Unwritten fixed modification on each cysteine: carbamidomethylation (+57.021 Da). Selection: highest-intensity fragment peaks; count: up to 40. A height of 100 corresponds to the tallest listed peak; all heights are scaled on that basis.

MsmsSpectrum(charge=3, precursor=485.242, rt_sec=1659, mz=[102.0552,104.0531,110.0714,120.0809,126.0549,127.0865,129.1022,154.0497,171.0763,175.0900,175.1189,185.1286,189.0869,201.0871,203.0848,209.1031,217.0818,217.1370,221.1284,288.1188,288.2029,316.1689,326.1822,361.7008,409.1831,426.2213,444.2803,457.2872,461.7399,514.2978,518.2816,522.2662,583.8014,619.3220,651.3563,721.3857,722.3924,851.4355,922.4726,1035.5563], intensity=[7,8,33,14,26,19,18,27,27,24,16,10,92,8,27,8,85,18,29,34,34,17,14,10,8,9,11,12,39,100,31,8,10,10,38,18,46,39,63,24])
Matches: {"SEAMLAEAHPEIR": "secure"}
Elemental formula: C61H100N18O21S; Matched intensity: 79%; Bonds covered: 10 of 12; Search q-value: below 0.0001; From protein: Cardiomyopathy-associated protein 5 (CMYA5, Q8N3K9); Residues: 2598-2610; Stretches of unproven order: S1-E2, P10-E11
Ion assignments: [(514.2978, "y4"), (189.0869, "a2"), (217.0818, "b2"), (922.4726, "y8"), (722.3924, "y6"), (461.7399, "y8^2"), (851.4355, "y7"), (651.3563, "y5"), (288.2029, "y2"), (288.1188, "b3"), (110.0714, "H immonium"), (518.2816, "y9^2"), (203.0848, "int AM"), (175.0900, "int AM-CO"), (1035.5563, "y9"), (316.1689, "int AML"), (175.1189, "y1"), (326.1822, "y5^2"), (583.8014, "y10^2"), (619.3220, "y11^2"), (185.1286, "int LA"), (361.7008, "y6^2"), (426.2213, "y7^2"), (104.0531, "M immonium"), (409.1831, "int AEAH"), (201.0871, "int EA"), (209.1031, "int AH"), (102.0552, "E immonium")]

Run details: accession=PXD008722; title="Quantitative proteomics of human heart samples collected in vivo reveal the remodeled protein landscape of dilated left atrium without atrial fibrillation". Organism of origin: Homo sapiens. The digesting enzyme was trypsin. Mass spectrometer: Q Exactive. Fragmentation method: HCD.